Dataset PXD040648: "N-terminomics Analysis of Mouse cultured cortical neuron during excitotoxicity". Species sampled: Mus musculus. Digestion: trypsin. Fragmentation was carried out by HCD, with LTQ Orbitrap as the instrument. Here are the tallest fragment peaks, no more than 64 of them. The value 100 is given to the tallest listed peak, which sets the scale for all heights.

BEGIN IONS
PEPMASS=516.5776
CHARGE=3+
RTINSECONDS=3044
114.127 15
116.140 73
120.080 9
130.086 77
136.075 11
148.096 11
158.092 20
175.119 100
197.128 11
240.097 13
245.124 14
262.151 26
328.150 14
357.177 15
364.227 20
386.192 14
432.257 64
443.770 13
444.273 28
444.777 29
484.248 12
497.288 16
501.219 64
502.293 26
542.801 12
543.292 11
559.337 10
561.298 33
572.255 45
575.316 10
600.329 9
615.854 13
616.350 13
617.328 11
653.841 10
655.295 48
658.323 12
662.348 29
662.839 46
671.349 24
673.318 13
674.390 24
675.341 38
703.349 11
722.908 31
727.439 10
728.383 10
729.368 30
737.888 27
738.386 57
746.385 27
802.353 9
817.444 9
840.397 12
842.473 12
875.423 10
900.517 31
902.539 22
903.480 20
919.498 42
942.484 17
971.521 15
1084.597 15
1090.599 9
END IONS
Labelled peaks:
175.119	y1 +R
262.151	y2 +S
432.257	y4 +GL
561.298	y5 +E
675.341	y6 +N
746.385	y7 +A
875.423	y8 +E
386.192	b3 +(+28.03)-ELD
501.219	b4 +D
572.255	b5 +A
802.353	b7 +TE
158.092	y1-NH3
245.124	y2-NH3
543.292	y5-H2O
658.323	y6-NH3
655.295	b6-H2O
130.086	a1
Ranking:
1) (+28.03)-ELDDATEANEGLSR | 90%
Mods: dimethylation on the N-terminus | Formula: C62H102N18O28 | Cleavages seen: 10 of 13 | Taxon: Mus musculus | Neutral mass: 1546.711 Da | Stretches of unproven order: E1-D3, G11-L12